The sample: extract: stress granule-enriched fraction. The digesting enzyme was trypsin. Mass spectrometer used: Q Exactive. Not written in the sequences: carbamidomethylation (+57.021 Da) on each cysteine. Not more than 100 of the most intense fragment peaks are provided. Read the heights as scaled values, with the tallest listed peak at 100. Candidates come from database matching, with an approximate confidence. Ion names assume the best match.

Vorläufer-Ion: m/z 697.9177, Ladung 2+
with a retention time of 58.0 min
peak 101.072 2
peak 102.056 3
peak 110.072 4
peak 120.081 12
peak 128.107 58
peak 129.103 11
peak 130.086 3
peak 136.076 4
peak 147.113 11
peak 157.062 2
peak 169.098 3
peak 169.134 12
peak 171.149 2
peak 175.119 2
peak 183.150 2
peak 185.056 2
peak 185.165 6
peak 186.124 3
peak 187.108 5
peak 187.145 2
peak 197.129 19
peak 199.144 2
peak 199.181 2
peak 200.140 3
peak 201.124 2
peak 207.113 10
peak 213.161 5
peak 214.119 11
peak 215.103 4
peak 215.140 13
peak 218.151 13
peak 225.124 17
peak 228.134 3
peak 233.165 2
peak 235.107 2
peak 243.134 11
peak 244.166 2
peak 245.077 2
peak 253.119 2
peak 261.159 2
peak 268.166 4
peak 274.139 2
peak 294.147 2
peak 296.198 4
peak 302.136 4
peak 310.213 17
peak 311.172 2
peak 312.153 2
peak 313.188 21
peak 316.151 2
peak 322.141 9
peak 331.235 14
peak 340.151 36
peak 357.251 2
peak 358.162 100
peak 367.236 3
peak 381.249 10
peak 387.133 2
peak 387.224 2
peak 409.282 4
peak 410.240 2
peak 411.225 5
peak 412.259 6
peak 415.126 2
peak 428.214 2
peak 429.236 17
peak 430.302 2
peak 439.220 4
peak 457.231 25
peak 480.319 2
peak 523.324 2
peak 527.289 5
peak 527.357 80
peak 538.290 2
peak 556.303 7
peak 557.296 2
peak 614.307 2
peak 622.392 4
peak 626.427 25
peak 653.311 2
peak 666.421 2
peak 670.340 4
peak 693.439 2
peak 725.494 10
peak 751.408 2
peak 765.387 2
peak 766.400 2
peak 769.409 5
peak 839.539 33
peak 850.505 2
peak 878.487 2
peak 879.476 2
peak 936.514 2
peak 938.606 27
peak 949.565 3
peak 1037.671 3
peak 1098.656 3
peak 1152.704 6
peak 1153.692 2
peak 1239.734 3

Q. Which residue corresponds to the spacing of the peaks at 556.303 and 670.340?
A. The residue matching the gap of 114.037 is asparagine (N), residue mass 114.043.

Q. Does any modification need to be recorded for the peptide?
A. Yes, acetylation on the N-terminus.

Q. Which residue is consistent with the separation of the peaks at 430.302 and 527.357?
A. The gap amounts to 97.055; the matching residue is proline (P) at residue mass 97.053.

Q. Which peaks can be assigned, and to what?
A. y(1) +K 147.113 | y(2) +A 218.151 | y(3) +I 331.235 | y(4) +V 430.302 | y(5) +P 527.357 | y(6) +V 626.427 | y(7) +V 725.494 | y(8) +N 839.539 | y(9) +V 938.606 | y(10) +V 1037.671 | y(11) +D 1152.704 | y(12) +S 1239.734 | b(2) +[Acetyl]-LS 243.134 | b(3) +D 358.162 | b(4) +V 457.231 | b(5) +V 556.303 | b(6) +N 670.340 | b(7) +V 769.409 | y(1)-H2O 129.103 | y(1)-NH3 130.086 | y(2)-H2O 200.140 | y(2)-NH3 201.124 | b(2)-H2O 225.124 | b(3)-H2O 340.151 | b(4)-H2O 439.220 | b(5)-H2O 538.290 | b(6)-NH3 653.311 | b(7)-H2O 751.408 | a(1) 128.107 | a(2) 215.140 | a(4) 429.236 | internal-VP-CO 169.134 | internal-VV-CO 171.149 | internal-VI-CO 185.165 | internal-VN-CO 186.124 | internal-DV-CO 187.108 | internal-VP 197.129 | internal-VV 199.144 | internal-VI 213.161 | internal-VN 214.119 | internal-DV 215.103 | internal-VVP 296.198 | internal-SDV 302.136 | internal-PVI 310.213 | internal-VVN 313.188 | internal-PVIA 381.249 | internal-VPVI 409.282 | internal-NVVP 410.240 | internal-VVNV 412.259 | internal-DVVN 428.214

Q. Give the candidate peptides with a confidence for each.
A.
#1 [Acetyl]-LSDVVNVVPVIAK	0.90

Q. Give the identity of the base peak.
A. The peak at m/z 358.162 comes from b(3), that is, the first 3 residues (LSD), charge 1+.

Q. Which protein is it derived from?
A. Septin-type G domain-containing protein (FUG_LOCUS355997, A0A2H3FXA9, Gibberella zeae), residues 169 to 181.

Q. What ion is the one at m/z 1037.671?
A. The peak at m/z 1037.671 is assigned to y(10), which represents the last 10 residues (VVNVVPVIAK), charge 1+.